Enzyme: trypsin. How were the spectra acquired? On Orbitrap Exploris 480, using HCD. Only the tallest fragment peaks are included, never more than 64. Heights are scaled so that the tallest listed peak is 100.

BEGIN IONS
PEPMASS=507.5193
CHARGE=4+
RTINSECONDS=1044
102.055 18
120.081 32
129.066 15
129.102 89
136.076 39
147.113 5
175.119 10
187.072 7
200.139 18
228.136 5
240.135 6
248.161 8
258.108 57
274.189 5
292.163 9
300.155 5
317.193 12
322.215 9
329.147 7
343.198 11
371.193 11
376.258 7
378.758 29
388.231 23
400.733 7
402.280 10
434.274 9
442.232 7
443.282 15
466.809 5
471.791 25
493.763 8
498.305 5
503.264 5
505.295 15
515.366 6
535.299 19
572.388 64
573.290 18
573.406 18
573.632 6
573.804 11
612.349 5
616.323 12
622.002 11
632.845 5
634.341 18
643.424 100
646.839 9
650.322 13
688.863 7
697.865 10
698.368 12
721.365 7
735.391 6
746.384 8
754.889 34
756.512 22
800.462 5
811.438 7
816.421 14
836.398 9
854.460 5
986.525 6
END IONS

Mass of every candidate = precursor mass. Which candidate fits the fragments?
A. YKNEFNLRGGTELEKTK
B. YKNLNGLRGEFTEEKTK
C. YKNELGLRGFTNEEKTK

B
Per candidate, the matched b and y ions number 7 for A, 12 for B and 8 for C.

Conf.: 99%
Peak identities:
mz,ion
129.10,y1-H2O
136.08,Y immonium
754.89,y13^2
120.08,F immonium
102.06,E immonium
634.34,y5
505.30,y4
698.37,y12^2+i
616.32,y5-H2O
622.00,y16^3
697.87,y12^2
646.84,b11^2
292.16,b2
746.38,y13-NH3^2
248.16,y2
688.86,b12-NH3^2
811.44,y14^2
376.26,y3
735.39,y6
503.26,parent-NH3^4
147.11,y1
Another precursor seems to contribute: SKKEVLDADFAAAR/3 at m/z 507.61, with y1 175.12, y3 317.19, y4 388.23, y5 535.30, y6 650.32, y7 721.37